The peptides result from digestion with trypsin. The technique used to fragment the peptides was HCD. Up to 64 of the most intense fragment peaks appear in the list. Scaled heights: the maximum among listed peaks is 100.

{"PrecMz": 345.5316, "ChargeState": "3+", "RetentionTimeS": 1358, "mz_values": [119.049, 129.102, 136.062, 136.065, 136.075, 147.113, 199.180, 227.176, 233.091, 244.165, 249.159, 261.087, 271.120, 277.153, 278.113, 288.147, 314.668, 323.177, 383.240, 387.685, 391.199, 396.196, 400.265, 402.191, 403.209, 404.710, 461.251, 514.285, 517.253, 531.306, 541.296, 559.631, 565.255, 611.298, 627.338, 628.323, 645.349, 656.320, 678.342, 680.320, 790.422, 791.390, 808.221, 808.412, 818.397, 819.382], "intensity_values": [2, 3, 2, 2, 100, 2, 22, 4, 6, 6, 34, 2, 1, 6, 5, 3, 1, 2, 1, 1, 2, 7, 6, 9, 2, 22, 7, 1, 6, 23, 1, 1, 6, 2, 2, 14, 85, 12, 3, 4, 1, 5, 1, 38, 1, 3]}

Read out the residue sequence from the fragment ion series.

Precursor at m/z 345.5316 and 3+, hence neutral mass 1033.573 Da.

Stepping through the y ions from the C-terminus, beginning from water plus a proton (19.018):
y1 147.113: +128.095 = K
y2 244.165: +97.052 = P
y3 400.265: +156.100 = R
y4 531.306: +131.041 = M
y5 645.349: +114.043 = N
y6 808.412: +163.063 = Y
From the final y ion to the full peptide (MH+): 226.17 = tentatively L/I + L/I

From these steps alone: [226.17 Da]YNMRPK.

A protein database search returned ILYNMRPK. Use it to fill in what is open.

Gap 226.17 -> IL (226.168)
Peptide mass: 1033.574 Da (calculated).

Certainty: 0.99
Marked peaks:
mz,ion
147.11,y(1)
244.17,y(2)
400.27,y(3)
531.31,y(4)
645.35,y(5)
323.18,y(5)^2
808.41,y(6)
404.71,y(6)^2
461.25,y(7)^2
227.18,b(2)
129.10,y(1)-H2O
383.24,y(3)-NH3
514.29,y(4)-NH3
628.32,y(5)-NH3
314.67,y(5)-NH3^2
791.39,y(6)-NH3
396.20,y(6)-NH3^2
199.18,a(2)
249.16,LY-CO internal
277.15,LY internal
278.11,YN internal
288.15,MR internal
391.20,LYN internal
402.19,NMR internal
565.26,YNMR internal
136.08,imm. Y